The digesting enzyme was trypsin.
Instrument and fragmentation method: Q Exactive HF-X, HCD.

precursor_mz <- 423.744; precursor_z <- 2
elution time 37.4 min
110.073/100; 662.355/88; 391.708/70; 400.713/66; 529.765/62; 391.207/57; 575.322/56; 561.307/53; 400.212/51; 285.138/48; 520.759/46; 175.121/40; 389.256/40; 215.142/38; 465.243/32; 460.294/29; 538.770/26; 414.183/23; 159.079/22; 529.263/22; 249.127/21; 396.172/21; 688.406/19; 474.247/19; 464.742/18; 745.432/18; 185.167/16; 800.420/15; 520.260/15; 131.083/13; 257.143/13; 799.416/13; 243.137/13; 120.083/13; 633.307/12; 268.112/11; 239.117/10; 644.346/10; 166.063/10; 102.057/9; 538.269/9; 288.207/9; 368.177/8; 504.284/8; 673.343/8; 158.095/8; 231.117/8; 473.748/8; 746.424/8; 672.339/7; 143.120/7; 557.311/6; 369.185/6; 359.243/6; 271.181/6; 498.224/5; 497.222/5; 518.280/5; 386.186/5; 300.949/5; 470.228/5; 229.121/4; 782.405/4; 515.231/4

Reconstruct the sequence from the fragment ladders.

The neutral mass of the precursor (m/z 423.744, 2+) is 845.473 Da.

From the C-terminus, the y series, with water plus one proton (19.018) as its origin:
y1 175.121: +156.103 = R
y2 288.207: +113.086 = L/I
y3 359.243: +71.036 = A
y4 460.294: +101.051 = T
y5 575.322: +115.028 = D
y6 688.406: +113.084 = L/I
y7 745.432: +57.026 = G
Step from the last y ion to MH+: 101.05 = T

Match = TGLDTALR, mass (calc.) = 845.461 Da. Telling L from I takes more than these masses.

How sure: 99%
Explained peaks: 175.121 (y1 +R); 288.207 (y2 +L); 359.243 (y3 +A); 460.294 (y4 +T); 575.322 (y5 +D); 688.406 (y6 +L); 745.432 (y7 +G); 159.079 (b2 +TG); 158.095 (y1-NH3); 271.181 (y2-NH3); 557.311 (y5-H2O); 369.185 (b4-H2O); 470.228 (b5-H2O); 131.083 (a2)